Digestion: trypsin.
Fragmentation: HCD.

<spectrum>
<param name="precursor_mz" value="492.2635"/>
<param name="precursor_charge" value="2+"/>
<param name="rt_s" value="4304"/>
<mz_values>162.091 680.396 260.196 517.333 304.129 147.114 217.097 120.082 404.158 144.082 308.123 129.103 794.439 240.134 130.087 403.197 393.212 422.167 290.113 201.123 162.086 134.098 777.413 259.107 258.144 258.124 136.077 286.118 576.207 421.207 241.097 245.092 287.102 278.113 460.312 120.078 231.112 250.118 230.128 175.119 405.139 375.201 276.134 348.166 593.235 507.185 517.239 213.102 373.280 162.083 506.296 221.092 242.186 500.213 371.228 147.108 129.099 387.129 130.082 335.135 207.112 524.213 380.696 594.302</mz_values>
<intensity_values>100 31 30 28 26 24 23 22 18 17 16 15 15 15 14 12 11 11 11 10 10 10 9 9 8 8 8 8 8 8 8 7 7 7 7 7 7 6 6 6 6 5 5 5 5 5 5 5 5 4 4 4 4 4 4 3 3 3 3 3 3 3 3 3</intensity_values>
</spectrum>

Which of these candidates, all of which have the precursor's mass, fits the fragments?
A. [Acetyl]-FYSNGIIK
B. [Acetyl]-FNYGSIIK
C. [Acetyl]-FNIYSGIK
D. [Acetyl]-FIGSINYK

B, i.e. [Acetyl]-FNYGSIIK. Ion matches (b and y): 4 for A, 9 for B, 5 for C and 2 for D.

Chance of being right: 0.99
Ions assigned: 120.082 Imm-F, 129.103 y1-H2O, 130.087 y1-NH3, 136.077 Imm-Y, 147.114 y1, 162.091 a1, 201.123 SI internal, 221.092 YG internal, 240.134 GSI-H2O internal, 242.186 y2-H2O, 250.118 NY-CO internal, 258.144 GSI internal, 260.196 y2, 276.134 a2, 278.113 NY internal, 286.118 b2-H2O, 287.102 b2-NH3, 290.113 YGS-H2O internal, 304.129 b2, 308.123 YGS internal, 335.135 NYG internal, 371.228 GSII internal, 373.280 y3, 421.207 YGSI internal, 422.167 NYGS internal, 460.312 y4, 507.185 b4-NH3, 517.333 y5, 524.213 b4, 593.235 b5-H2O, 680.396 y6, 777.413 y7-NH3, 794.439 y7